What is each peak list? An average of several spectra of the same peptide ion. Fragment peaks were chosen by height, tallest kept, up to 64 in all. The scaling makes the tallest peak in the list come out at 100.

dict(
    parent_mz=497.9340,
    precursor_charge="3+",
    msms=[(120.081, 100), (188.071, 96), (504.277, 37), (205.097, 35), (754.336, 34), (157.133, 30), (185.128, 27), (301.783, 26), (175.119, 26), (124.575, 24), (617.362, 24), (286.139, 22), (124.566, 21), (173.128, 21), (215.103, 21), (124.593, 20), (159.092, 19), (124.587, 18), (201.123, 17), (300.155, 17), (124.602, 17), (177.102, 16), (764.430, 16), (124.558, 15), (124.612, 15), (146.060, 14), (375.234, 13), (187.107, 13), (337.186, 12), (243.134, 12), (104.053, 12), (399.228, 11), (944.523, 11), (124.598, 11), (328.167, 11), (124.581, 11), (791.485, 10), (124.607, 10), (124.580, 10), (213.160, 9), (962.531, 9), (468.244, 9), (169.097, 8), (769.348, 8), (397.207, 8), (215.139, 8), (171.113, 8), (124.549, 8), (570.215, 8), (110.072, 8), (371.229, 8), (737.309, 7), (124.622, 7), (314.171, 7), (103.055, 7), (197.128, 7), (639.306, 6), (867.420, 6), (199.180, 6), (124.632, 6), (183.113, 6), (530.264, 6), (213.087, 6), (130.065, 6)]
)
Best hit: VDAIMPTFIETVR (99%)
PTMs: none; Monoisotopic mass: 1490.7803 Da; Protein match: Esterase YpfH (ypfH, P76561); Position in protein: 80-92; Organism: Escherichia coli
Interpreted peaks: 104.053 imm M, 120.081 imm F, 175.119 y1+, 187.107 a2+, 215.103 b2+, 286.139 b3+, 300.155 int. DAI, 375.234 y3+, 504.277 y4+, 530.264 b5+, 617.362 y5+, 764.430 y6+, 944.523 y8-H2O+, 962.531 y8+

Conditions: Organism: Escherichia coli. Tandem mass spectra were obtained by HCD.